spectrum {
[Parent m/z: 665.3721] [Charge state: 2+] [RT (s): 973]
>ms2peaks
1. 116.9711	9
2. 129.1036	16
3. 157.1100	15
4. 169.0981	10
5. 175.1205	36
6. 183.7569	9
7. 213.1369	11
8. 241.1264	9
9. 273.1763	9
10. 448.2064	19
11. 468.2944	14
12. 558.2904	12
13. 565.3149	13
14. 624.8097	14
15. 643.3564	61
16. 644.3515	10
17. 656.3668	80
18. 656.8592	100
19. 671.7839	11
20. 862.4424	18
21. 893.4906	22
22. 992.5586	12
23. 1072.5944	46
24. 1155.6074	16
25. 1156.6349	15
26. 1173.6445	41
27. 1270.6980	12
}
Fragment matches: precursor-NH3²⁺ (656.8592), precursor-H2O²⁺ (656.3668), y9 (1072.5944), y10 (1173.6445), y1 (175.1205), b8 (893.4906), y7 (862.4424), b10 (1155.6074), y1-H2O (157.1100), b4 (468.2944), y4 (565.3149), b9 (992.5586), internal PA (169.0981), b2-NH3 (241.1264)
Candidate: RTPLPAEQVYR, very strong
Modifications: none; Molecular formula: C59H96N18O17; Intensity explained: 68%; Bonds covered: 7 of 10; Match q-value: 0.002; Source protein: Histidinol-phosphate aminotransferase (hisC, A0A1M6IUU5); Specificity: one end was not made by the enzyme

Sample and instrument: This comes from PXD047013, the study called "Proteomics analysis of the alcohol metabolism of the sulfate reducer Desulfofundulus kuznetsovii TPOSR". The sample was obtained from Desulfofundulus sp. TPOSR. Conditions of this sample: strain: TPOSR (DSM 110707); genome: GCF_011393055.1; material: cells; treatment: methanol (20 mM) as electron donor; time: mid-exponential phase. The digestion used trypsin. Fragmentation was carried out by HCD, with Orbitrap Exploris 480 as the instrument.